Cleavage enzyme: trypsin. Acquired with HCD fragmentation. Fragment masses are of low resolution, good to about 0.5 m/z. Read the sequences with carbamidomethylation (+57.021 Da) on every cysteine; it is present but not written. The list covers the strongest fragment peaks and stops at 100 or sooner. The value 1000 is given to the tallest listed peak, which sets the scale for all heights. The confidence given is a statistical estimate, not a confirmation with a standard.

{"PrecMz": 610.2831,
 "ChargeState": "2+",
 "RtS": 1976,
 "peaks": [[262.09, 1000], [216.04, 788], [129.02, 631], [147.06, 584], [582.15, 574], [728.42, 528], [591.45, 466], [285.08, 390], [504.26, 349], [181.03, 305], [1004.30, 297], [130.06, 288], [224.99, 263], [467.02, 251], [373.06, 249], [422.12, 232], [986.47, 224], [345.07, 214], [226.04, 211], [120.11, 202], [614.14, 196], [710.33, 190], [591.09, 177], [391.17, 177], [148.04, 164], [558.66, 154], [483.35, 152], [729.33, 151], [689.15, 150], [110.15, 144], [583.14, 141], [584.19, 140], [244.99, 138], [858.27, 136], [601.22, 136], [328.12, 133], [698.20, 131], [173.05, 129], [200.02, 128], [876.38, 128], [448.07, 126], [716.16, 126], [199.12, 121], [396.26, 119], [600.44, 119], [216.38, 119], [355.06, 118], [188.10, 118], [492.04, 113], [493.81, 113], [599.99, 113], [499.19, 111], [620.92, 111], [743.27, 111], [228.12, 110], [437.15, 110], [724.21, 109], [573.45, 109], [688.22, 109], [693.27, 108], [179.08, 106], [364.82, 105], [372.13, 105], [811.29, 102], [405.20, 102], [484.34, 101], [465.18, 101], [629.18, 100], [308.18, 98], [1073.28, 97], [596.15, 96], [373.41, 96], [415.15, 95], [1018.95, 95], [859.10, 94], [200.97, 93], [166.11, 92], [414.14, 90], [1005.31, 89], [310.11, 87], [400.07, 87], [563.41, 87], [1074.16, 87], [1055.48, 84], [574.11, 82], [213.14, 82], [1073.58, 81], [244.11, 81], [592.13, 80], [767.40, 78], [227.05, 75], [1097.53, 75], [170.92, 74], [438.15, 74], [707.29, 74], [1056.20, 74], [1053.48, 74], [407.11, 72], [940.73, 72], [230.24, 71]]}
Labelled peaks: 147.06 -> y1 +K, 262.09 -> y2 +D, 391.17 -> y3 +E, 504.26 -> y4 +L, 591.45 -> y5 +S, 728.42 -> y6 +H, 364.82 -> y6²⁺, 1004.30 -> y8 +EF, 216.04 -> b2 +SQ, 345.07 -> b3 +E, 492.04 -> b4 +F, 629.18 -> b5 +H, 716.16 -> b6 +S, 129.02 -> y1-H2O, 244.11 -> y2-H2O, 710.33 -> y6-H2O, 199.12 -> b2-NH3, 328.12 -> b3-NH3, 698.20 -> b6-H2O, 811.29 -> b7-H2O, 188.10 -> a2, 110.15 -> imm H, 120.11 -> imm F, 729.33 -> y6+i, 1005.31 -> y8+i
Match: SQEFHSLEDK - 99%
Modifications: none
Calculated monoisotopic mass: 1218.5517 Da
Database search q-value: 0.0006